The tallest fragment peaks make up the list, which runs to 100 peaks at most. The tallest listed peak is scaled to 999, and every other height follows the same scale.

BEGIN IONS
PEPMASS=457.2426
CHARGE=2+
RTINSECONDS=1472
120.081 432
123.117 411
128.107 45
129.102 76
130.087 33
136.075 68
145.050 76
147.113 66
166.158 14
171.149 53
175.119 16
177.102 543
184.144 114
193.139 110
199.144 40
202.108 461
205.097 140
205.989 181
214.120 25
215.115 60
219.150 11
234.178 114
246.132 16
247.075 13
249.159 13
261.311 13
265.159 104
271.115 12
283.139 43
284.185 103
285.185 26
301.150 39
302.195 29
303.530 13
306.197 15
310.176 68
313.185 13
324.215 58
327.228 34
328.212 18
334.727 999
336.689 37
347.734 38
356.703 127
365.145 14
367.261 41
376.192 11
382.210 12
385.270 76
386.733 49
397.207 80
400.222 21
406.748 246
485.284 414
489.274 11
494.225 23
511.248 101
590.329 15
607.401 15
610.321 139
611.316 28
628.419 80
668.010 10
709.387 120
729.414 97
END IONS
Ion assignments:
120.081  immonium F
129.102  y1-18
130.087  y1-17
136.075  immonium Y
147.113  y1
177.102  a2
205.097  b2
283.139  VNS-18 internal
301.150  VNS internal
310.176  y2
313.185  VVN internal
365.145  NSY internal
397.207  y3
400.222  VVNS internal
494.225  y4-17
511.248  y4
610.321  y5
709.387  y6
Likeliest peptide: GFVVNSYK (secure)
Modified residues: none | Elemental formula: C43H64N10O12 | Calculated mass: 912.4705 Da | Share of listed intensity explained: 31% | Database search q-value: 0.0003 | Neutral mass: 912.471 Da | Order taken from the database: G1-F2

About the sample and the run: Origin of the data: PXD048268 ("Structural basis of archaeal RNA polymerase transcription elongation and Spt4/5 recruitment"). The sample comes from Pyrococcus furiosus. Experimental condition: material: His-tag affinity eluate from cell lysate; genotype: His-tagged rpoD (RNA polymerase subunit D); treatment: pulldown bait: His-tagged RNA polymerase; time: 12 hours growth; medium: half-strength SME with yeast extract, peptone, pyruvate; setting: 95 °C, anaerobic. enzyme=trypsin. Measured on Q Exactive HF.